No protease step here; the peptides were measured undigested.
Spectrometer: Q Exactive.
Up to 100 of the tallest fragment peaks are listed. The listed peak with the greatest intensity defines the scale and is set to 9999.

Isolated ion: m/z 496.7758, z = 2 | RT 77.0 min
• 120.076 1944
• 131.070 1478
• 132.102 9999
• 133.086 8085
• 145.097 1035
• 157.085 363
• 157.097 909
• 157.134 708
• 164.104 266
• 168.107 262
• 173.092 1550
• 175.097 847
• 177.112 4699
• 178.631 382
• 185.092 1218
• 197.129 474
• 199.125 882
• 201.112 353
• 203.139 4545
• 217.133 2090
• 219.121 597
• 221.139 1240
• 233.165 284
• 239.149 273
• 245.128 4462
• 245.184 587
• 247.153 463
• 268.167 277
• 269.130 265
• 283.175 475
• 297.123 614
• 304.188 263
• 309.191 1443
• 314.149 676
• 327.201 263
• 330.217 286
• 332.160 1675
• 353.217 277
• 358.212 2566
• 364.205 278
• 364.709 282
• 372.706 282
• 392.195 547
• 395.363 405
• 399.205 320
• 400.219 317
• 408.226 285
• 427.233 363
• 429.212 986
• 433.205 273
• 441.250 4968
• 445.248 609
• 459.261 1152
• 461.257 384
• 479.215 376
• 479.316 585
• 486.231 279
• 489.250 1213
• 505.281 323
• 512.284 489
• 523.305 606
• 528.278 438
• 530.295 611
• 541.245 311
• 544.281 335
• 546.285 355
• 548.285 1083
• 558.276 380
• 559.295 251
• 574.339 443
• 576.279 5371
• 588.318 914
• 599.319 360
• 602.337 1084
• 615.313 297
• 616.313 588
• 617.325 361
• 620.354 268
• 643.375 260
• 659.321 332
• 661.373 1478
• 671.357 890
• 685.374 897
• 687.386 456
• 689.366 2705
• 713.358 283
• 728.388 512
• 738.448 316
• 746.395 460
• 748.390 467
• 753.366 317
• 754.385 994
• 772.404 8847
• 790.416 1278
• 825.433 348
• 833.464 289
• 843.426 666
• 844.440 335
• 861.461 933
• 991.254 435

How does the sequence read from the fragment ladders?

The precursor appears at m/z 496.7758 with charge 2+; its neutral mass is 991.537 Da.

y ions, from the C-terminus, starting at water plus a proton (19.018):
y1 132.102: +113.084 = L/I
y2 203.139: +71.037 = A
y3 304.188: +101.049 = T
Beyond the last y ion, up to the whole peptide (MH+): 688.36 = an unresolved gap

b ladder, read from the N-terminal end, beginning with a proton (1.007):
b2 185.092: +184.085 = a gap that fits P + S (order open)
b3 332.160: +147.068 = F
b4 429.212: +97.052 = P
b5 576.279: +147.067 = F
b6 689.366: +113.087 = L/I
b7 790.416: +101.050 = T
b8 861.461: +71.045 = A
Interval from the last b ion to the full peptide (MH+ less H2O): 113.07 = L/I

These steps get as far as [184.085]FPFLTAL, leaving the gaps open. Mass does not tell L from I, so L stands for either.

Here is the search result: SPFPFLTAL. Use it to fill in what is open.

184.085 = SP (calculated 184.085)
Total: 991.538 Da calculated, 991.537 Da from the precursor.

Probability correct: 0.99
Peak assignments: 132.102 y_1, 157.097 a_2, 185.092 b_2, 203.139 y_2, 304.188 y_3, 314.149 b_3-H2O, 332.160 b_3, 358.212 int(PFL), 392.195 int(FPF), 429.212 b_4, 459.261 int(PFLT), 489.250 int(PFPF), 505.281 int(FPFL), 530.295 int(PFLTA), 548.285 a_5, 558.276 b_5-H2O, 576.279 b_5, 602.337 int(PFPFL), 643.375 y_6-H2O, 661.373 a_6, 671.357 b_6-H2O, 689.366 b_6, 772.404 b_7-H2O, 790.416 b_7, 861.461 b_8